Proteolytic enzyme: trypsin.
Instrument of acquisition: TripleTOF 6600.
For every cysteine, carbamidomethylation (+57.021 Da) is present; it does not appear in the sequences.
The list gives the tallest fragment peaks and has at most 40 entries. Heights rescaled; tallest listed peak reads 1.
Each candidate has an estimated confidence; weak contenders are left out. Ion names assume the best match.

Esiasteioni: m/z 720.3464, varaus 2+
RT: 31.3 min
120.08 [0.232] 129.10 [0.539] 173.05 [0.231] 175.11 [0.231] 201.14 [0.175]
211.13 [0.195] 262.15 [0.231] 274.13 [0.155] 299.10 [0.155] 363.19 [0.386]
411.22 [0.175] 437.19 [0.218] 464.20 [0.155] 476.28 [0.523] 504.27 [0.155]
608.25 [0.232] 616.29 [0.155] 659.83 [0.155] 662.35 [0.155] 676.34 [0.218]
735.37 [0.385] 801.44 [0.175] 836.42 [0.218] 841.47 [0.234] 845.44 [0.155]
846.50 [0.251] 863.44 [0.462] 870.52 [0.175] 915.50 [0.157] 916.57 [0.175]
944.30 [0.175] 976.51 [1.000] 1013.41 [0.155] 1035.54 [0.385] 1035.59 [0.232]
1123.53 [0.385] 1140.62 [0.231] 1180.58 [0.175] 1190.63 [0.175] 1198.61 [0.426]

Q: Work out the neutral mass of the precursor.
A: 1438.678 Da. Working: subtract the proton mass 1.00728 from the m/z, then multiply by 2.

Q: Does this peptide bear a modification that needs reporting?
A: None to report.

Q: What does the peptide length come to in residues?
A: 13 amino acid residues.

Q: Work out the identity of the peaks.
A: {"y3 +TDK": 363.19, "y4 +L": 476.28, "y6 +CV": 735.37, "y7 +Q": 863.44, "y8 +L": 976.51, "y10 +GF": 1180.58, "b2 +DG": 173.05, "b4-H2O": 299.10}

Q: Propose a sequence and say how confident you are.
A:
  DGSGFLQCVLTDK (99%)

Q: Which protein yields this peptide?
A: Asparagine--tRNA ligase, cytoplasmic (T265_14849, A0A074ZGV2), residues 446 to 458; the same sequence is also encoded elsewhere (other genes: 1).